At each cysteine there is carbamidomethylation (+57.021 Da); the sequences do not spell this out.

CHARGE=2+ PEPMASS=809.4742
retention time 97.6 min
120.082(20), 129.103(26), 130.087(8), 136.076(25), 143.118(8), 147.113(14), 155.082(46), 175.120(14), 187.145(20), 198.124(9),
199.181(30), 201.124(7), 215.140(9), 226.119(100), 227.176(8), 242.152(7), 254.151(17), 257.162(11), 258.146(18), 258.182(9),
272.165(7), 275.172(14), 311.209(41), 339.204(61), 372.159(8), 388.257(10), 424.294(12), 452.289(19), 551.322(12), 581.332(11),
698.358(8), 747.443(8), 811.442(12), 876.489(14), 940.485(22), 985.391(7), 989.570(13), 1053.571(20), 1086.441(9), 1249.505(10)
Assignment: LLPGALIELM[+15.9949]YIQK
Conf.: very high
Modified residues: oxidation on M10; Elemental formula: C76H128N16O20S; Calculated monoisotopic mass: 1616.9212 Da; Error: +7.8 ppm; Backbone bonds with an ion: 10 of 13; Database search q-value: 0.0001; Precursor neutral mass: 1616.934 Da; Order taken from the database: P3-A5
Fragment annotation: {"y1-H2O": 129.10, "y1-NH3": 130.09, "Y immonium": 136.08, "y1": 147.11, "a2": 199.18, "internal PGA": 226.12, "b2": 227.18, "internal GAL": 242.15, "y2-H2O": 257.16, "y2-NH3": 258.15, "y2": 275.17, "internal LPGA": 339.20, "y3": 388.26, "a5": 424.29, "b5": 452.29, "y4": 551.32, "internal PGALIE": 581.33, "y5": 698.36, "y6-CH4SO": 747.44, "y6": 811.44, "y7-CH4SO": 876.49, "y7": 940.49, "y8-CH4SO": 989.57, "y8": 1053.57}

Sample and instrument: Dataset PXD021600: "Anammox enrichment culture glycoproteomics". Species listed for the study: Candidatus Kuenenia stuttgartensis and Candidatus Brocadia sapporoensis. Conditions of this sample: material: enrichment culture biomass. Protease: trypsin. Recorded with HCD fragmentation (instrument: Q Exactive).